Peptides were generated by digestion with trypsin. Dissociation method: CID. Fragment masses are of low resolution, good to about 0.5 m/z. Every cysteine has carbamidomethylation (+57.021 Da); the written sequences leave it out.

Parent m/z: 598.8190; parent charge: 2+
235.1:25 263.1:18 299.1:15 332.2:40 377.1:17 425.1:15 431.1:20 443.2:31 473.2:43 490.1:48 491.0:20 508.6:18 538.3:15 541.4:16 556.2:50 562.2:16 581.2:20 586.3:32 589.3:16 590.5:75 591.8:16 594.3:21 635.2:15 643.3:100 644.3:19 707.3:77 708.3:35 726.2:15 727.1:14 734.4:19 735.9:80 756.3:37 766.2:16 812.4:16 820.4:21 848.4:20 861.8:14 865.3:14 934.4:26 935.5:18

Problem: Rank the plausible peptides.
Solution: DFNLIYVGQK
Probability: 99%

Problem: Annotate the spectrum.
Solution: y3 at 332.2; y4 at 431.1; y5 at 594.3; y6 at 707.3; y7 at 820.4; y8 at 934.4; y9 2+ at 541.4; b2 at 263.1; b3 at 377.1; b4 at 490.1; b6 at 766.2; b7 at 865.3; b4-NH3 at 473.2; a2 at 235.1; b4 isotope at 491.0; y6 isotope at 708.3; y8 isotope at 935.5

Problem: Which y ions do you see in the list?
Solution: y3, y4, y5, y6, y7, y8 and y9.

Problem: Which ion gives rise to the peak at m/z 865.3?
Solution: The peak at m/z 865.3 is assigned to b7, which represents the first 7 residues (DFNLIYV), charge 1+.

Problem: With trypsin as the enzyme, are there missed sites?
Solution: No missed sites.

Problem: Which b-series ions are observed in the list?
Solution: b2, b3, b4, b6 and b7.